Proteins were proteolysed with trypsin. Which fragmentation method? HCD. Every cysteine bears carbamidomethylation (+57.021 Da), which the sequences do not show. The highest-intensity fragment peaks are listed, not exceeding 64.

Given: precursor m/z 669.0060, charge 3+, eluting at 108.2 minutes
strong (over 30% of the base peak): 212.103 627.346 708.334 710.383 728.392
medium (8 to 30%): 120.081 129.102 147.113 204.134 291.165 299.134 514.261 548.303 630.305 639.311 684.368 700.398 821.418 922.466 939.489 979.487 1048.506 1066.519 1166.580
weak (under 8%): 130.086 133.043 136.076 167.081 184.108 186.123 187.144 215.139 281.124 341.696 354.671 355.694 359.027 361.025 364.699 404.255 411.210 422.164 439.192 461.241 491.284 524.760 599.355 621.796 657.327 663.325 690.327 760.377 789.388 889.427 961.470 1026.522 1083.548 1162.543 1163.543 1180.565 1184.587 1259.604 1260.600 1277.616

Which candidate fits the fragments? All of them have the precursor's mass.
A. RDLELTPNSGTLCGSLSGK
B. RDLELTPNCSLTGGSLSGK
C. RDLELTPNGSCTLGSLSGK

Option: A; peptide: RDLELTPNSGTLCGSLSGK. Matches (b and y ions) = 23 for A, 15 for B and 17 for C.

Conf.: very high, 99%
What each peak is: {"129.102": "y1-H2O", "130.086": "y1-NH3", "133.043": "imm. C(cam)", "147.113": "y1", "184.108": "b3-H2O(2+)", "186.123": "y2-H2O", "187.144": "int LT-CO", "204.134": "y2", "212.103": "int PN", "215.139": "int LT", "281.124": "int PNS-H2O", "291.165": "y3", "299.134": "int PNS", "354.671": "y7(2+)", "355.694": "b6-H2O(2+)", "364.699": "b6(2+)", "411.210": "y8(2+)", "461.241": "b8-H2O(2+)", "491.284": "y5", "514.261": "b4", "524.760": "y11-H2O(2+)", "548.303": "y6", "599.355": "a5", "627.346": "b5", "630.305": "y13-H2O(2+)", "639.311": "y13(2+)", "663.325": "p-NH3(3+)", "690.327": "y7-H2O", "700.398": "a6", "708.334": "y7", "710.383": "b6-H2O", "728.392": "b6", "821.418": "y8", "922.466": "y9", "939.489": "b8", "961.470": "y10-H2O", "979.487": "y10", "1026.522": "b9", "1048.506": "y11-H2O", "1066.519": "y11", "1083.548": "b10", "1162.543": "y12-H2O", "1163.543": "y12-NH3", "1166.580": "b11-H2O", "1180.565": "y12", "1184.587": "b11", "1259.604": "y13-H2O", "1260.600": "y13-H2O iso1", "1277.616": "y13"}